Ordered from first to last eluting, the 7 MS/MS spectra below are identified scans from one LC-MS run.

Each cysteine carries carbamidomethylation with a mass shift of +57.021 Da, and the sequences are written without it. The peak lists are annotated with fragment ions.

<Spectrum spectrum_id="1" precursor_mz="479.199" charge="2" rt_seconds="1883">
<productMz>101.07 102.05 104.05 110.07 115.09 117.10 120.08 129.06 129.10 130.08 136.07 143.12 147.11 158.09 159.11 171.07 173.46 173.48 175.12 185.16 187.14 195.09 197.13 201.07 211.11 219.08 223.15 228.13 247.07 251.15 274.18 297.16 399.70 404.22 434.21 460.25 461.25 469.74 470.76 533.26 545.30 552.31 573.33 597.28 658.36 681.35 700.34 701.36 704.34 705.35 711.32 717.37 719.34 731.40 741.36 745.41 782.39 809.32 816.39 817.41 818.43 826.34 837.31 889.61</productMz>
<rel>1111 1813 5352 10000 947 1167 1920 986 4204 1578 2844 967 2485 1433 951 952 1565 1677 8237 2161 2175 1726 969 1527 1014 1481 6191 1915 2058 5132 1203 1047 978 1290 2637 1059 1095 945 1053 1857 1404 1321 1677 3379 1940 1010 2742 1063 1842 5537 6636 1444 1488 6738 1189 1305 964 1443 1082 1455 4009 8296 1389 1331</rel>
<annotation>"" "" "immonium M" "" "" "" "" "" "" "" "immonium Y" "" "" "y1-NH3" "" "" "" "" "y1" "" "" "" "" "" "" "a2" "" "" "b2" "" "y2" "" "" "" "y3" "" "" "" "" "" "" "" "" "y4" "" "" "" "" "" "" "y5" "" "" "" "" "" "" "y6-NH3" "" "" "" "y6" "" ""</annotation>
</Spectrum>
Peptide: MDNYCVR
Match probability: 99%
Theoretical neutral mass: 956.3844 Da
Intensity explained: 30%
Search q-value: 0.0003

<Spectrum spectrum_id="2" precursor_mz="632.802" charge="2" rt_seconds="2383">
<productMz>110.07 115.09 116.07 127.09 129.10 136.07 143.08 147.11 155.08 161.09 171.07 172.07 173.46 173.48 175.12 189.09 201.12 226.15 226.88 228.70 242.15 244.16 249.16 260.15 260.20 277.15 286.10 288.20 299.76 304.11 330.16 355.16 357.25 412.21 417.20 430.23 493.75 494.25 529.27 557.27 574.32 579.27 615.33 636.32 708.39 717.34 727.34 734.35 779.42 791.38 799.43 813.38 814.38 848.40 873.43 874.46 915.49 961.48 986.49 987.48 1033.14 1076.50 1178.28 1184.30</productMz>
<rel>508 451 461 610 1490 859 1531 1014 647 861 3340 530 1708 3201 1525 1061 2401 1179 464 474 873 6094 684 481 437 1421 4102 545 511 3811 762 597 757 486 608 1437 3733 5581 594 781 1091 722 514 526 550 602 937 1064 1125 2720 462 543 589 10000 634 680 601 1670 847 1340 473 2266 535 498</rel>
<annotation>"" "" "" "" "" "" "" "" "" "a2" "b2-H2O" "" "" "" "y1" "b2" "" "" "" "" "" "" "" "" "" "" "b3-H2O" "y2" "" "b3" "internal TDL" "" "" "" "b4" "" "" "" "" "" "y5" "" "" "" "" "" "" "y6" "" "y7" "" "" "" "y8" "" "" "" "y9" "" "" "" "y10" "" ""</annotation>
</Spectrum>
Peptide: STDLGGCTANIR
Match probability: 99%
Theoretical neutral mass: 1263.5877 Da
Intensity explained: 40%
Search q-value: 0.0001
From protein: VIP36 (ROHU_023652, A0A498L1L1)

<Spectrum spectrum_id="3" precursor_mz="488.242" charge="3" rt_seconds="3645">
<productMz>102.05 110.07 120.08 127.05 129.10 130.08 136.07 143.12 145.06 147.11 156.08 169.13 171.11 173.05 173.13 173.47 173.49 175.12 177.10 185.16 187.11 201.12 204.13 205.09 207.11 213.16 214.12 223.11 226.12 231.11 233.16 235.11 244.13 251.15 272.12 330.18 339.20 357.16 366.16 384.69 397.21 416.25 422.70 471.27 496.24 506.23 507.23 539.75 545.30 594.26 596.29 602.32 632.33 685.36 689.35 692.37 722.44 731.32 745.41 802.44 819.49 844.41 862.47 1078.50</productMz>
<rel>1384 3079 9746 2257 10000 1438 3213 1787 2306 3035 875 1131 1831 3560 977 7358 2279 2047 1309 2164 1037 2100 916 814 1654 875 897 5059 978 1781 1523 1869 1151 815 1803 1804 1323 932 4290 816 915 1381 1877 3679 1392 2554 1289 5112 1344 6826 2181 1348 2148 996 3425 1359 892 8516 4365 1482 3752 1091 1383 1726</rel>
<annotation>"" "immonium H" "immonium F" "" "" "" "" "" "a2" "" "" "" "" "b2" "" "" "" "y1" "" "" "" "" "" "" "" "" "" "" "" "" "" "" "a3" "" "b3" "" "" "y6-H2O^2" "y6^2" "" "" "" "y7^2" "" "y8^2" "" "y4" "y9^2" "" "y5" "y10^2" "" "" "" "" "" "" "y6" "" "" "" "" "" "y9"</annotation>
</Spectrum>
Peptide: GDVISFIHSNSMR
Match probability: 99%
Theoretical neutral mass: 1461.7034 Da
Intensity explained: 37%
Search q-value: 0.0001
From protein: Protein disulfide-isomerase (H4Q32_005533, A0ABQ8N100)

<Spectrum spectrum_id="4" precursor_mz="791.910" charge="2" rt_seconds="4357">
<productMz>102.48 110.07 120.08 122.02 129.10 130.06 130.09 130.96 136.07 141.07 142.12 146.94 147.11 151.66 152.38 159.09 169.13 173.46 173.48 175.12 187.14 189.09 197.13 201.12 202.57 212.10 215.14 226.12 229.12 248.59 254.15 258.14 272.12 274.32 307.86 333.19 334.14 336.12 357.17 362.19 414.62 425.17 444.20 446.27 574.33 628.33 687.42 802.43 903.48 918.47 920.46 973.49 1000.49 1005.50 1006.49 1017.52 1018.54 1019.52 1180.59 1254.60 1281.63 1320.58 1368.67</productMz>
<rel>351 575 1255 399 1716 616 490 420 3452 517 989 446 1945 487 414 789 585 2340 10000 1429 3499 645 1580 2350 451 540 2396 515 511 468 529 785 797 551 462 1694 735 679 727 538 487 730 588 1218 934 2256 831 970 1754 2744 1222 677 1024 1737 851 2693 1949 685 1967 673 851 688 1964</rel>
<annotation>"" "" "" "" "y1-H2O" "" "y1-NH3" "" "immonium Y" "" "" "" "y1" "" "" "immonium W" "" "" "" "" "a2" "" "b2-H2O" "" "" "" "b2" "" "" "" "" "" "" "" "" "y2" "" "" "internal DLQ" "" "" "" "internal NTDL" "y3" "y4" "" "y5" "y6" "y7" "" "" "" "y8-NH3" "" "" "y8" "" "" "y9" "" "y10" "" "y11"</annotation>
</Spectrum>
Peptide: ITSTYNTDLQLWK
Match probability: 99%
Theoretical neutral mass: 1581.8039 Da
Intensity explained: 42%
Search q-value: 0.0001

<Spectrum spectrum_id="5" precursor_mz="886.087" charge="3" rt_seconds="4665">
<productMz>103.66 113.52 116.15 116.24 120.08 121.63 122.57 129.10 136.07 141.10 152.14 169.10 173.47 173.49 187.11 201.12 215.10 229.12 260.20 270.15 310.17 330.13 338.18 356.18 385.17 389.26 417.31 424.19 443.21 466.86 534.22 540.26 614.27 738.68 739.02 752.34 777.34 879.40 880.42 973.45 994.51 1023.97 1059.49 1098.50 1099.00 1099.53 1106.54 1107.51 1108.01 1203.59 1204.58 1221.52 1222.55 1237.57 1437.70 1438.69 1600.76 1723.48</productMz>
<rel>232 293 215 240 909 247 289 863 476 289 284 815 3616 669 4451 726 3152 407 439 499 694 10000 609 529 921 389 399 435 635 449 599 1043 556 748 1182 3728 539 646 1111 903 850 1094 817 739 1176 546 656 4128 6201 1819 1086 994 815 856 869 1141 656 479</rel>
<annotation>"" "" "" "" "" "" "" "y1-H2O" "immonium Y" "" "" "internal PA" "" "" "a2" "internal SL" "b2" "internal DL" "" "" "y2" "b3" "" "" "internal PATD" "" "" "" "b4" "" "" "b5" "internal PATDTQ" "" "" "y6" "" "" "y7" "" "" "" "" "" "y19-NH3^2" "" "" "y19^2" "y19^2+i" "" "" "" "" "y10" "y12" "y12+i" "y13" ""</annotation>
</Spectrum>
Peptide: DVDLPATDTQYSLEDLKPDTEYK
Match probability: 90%
Theoretical neutral mass: 2655.2439 Da
Intensity explained: 64%
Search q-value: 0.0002

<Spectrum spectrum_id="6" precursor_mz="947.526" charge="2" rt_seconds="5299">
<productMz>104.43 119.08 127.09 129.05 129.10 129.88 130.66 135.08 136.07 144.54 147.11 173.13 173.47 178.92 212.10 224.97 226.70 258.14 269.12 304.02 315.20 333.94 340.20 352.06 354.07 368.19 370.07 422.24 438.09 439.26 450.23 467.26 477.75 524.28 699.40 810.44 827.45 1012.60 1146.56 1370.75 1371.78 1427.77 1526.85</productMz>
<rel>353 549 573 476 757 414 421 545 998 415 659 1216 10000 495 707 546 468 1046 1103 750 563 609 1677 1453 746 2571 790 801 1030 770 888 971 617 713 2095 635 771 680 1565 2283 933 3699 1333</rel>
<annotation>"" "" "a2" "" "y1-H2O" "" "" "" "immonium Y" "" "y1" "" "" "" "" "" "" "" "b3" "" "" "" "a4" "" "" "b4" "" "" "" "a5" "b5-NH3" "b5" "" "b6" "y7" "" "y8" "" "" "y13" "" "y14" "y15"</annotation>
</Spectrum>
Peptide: GPNVVGPYGLLQPIADGVK
Match probability: 90%
Theoretical neutral mass: 1893.0360 Da
Intensity explained: 43%
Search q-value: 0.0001
From protein: NADH-ubiquinone oxidoreductase chain 1 (ND1, H9C4W4)

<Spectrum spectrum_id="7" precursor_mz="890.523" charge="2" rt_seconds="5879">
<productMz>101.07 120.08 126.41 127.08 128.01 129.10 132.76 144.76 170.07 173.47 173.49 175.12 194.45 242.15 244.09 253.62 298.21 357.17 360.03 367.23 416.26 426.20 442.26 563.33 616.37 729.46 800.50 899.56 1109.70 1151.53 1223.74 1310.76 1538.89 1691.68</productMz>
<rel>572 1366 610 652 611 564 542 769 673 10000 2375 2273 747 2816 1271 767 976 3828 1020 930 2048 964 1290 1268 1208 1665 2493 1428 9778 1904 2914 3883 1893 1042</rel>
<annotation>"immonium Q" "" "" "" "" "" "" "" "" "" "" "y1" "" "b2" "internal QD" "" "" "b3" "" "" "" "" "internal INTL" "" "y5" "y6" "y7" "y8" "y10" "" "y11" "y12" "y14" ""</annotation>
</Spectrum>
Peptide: LQDISNPIVAINTLLR
Match probability: 99%
Theoretical neutral mass: 1779.0254 Da
Intensity explained: 56%
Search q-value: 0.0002
From protein: Nuclear pore complex Nup160 (ROHU_002537, A0A498NYB9)

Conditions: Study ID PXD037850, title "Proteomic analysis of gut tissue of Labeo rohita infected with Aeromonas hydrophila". The sample was obtained from Labeo rohita. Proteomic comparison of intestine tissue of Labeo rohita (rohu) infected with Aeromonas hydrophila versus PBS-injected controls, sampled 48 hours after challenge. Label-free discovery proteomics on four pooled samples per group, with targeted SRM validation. The sample: material: intestine tissue; treatment: vehicle (PBS injection); time: 48 hours post infection. The sample was digested using trypsin. The instrument in this experiment was Orbitrap Fusion; ions were fragmented by HCD.